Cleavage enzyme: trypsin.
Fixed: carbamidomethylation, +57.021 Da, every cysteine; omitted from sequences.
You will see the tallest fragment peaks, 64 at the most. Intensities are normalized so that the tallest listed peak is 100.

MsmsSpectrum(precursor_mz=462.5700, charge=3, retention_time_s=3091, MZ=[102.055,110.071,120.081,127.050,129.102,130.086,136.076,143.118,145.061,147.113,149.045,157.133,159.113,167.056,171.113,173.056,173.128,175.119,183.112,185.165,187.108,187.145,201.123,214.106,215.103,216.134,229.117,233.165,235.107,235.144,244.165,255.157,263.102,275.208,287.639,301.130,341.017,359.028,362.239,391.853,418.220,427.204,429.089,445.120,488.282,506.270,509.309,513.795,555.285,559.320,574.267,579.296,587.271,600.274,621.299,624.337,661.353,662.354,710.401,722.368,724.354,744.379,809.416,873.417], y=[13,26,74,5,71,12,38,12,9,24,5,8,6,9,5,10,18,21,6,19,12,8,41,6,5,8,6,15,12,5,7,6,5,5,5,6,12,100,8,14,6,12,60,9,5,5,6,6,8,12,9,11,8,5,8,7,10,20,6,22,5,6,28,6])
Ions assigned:
y1 +R: 175.12
y3 +HD: 427.20
y3 2+: 214.11
y4 +F: 574.27
y4 2+: 287.64
y6 +GL: 744.38
y7 +E: 873.42
y9 2+ +HY: 587.27
y9 3+: 391.85
a2: 185.17
E immonium: 102.06
H immonium: 110.07
F immonium: 120.08
Y immonium: 136.08
Plausible peptides:
#1 LVHYEGLFHDR, probability 0.99
Mods: none
Calculated mass: 1384.6888 Da
Matched intensity: 27%
Bonds covered: 6 of 10
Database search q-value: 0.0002
Stretches of unproven order: L1-V2, H3-Y4, G6-L7, H9-D10